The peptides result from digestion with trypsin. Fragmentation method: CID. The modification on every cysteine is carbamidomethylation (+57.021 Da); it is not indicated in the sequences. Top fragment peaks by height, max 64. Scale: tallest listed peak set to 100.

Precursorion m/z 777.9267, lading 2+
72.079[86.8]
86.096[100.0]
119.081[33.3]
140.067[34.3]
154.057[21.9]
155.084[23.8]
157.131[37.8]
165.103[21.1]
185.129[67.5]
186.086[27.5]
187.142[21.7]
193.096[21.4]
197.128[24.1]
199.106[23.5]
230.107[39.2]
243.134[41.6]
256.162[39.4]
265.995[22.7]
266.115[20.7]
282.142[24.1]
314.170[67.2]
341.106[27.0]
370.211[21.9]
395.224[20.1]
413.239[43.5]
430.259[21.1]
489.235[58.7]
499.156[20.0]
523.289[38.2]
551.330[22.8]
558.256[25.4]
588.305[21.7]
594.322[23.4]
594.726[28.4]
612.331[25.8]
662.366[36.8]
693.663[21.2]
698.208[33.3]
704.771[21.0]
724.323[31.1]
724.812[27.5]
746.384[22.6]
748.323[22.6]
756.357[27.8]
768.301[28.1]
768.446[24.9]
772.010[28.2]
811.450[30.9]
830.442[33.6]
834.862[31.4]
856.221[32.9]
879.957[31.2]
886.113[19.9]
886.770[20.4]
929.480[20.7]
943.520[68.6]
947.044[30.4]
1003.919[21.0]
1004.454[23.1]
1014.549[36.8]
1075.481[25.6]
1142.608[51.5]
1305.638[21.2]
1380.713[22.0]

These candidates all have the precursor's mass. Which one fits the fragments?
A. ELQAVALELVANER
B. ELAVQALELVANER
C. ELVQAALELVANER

Best fit: B
b and y ions that find a matching peak: 8 for A, 11 for B and 8 for C.

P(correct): 99%
Matched peaks: {"imm(V)": 72.079, "imm(L/I)": 86.096, "b(2)": 243.134, "b(3)": 314.170, "b(4)-H2O": 395.224, "b(4)": 413.239, "y(4)": 489.235, "b(5)-H2O": 523.289, "y(5)": 588.305, "b(6)-H2O": 594.322, "b(6)": 612.331, "y(7)": 830.442, "y(8)": 943.520, "y(9)": 1014.549, "y(10)": 1142.608, "b(13)": 1380.713}